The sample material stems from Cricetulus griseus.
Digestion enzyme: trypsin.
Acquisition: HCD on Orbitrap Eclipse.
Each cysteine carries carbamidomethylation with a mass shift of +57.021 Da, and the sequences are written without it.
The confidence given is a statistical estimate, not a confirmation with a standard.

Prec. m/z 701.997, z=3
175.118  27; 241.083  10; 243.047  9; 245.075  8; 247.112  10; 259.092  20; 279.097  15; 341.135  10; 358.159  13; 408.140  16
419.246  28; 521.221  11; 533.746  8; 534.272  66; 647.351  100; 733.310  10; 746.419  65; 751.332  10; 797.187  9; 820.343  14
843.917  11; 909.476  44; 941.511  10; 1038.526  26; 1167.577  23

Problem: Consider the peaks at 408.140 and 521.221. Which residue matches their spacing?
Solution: The observed gap, 113.081, agrees with the residue mass of leucine or isoleucine (L/I), 113.084.

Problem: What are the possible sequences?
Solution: YDELTESVEEYVLDMLR
ID confidence: 99%

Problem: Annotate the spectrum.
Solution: 175.118 = y1; 241.083 = int EE-H2O; 245.075 = int DE; 259.092 = int EE; 279.097 = b2; 358.159 = int DEL; 408.140 = b3; 419.246 = y3; 521.221 = b4; 534.272 = y4; 647.351 = y5; 733.310 = b6-H2O; 746.419 = y6; 820.343 = b7-H2O; 909.476 = y7; 1038.526 = y8; 1167.577 = y9

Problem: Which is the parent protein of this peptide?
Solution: Integrator complex subunit 1 (H671_4g13127, A0A061I5S7), residues 318 to 334; the same sequence is also encoded elsewhere (other genes: 1).

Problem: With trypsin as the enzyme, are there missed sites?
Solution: None present.